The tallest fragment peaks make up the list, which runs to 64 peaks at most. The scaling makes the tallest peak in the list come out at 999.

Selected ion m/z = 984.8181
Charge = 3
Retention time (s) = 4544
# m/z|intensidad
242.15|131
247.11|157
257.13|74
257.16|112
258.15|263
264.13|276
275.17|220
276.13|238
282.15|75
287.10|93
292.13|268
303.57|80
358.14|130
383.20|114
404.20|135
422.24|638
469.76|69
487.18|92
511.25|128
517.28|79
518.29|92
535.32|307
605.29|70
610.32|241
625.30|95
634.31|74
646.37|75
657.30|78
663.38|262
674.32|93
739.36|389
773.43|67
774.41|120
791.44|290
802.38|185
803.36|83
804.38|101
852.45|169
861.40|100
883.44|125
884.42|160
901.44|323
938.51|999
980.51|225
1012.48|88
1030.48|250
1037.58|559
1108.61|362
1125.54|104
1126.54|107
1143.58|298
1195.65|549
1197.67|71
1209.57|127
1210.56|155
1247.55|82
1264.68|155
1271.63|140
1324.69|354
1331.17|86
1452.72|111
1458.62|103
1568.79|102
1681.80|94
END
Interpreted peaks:
y7	938.51
y3	422.24
y8	1037.58
y10	1195.65
y9	1108.61
y11	1324.69
b8	901.44
y4	535.32
b10	1143.58
y6	791.44
a2	264.13
b2	292.13
y2-NH3	258.15
y5	663.38
b9	1030.48
int PPSTQV	610.32
int FQ	276.13
y2	275.17
b7	802.38
b8-NH3	884.42
b11	1271.63
int LQ	242.15
int QND	358.14
int PPSTQ	511.25
b8-H2O	883.44
y6-NH3	774.41
y2-H2O	257.16
b10-NH3	1126.54
b10-H2O	1125.54
y15	1681.80
b6	674.32
int NDG	287.10
y4-NH3	518.29
b9-H2O	1012.48
y24++	1331.17
int FQQL	517.28
y5-NH3	646.37
int PPS	282.15
int QQ	257.13
y7++	469.76
Rank 1: QYPPSTQVELQNDGAESAVFQQLFQK (high)
Modifications: none; Elemental formula: C131H198N34O44; Calculated monoisotopic mass: 2951.4301 Da; Share of listed intensity explained: 76%; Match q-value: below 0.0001; Protein's organism: Bos taurus; Measured neutral mass: 2951.432 Da; Residues the ladder does not order: Q1-Y2, P3-T6, N12-A15, Q25-K26

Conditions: The sample was prepared from Bos taurus. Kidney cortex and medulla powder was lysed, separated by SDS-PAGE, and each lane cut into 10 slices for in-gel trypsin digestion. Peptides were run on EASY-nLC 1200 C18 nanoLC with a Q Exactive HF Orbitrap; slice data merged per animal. Sample conditions: strain: German Holstein; material: kidney cortex and medulla; medium: total mixed ration, 15% crude protein. Digested with trypsin. The mass spectrometer used for acquisition was Q Exactive HF.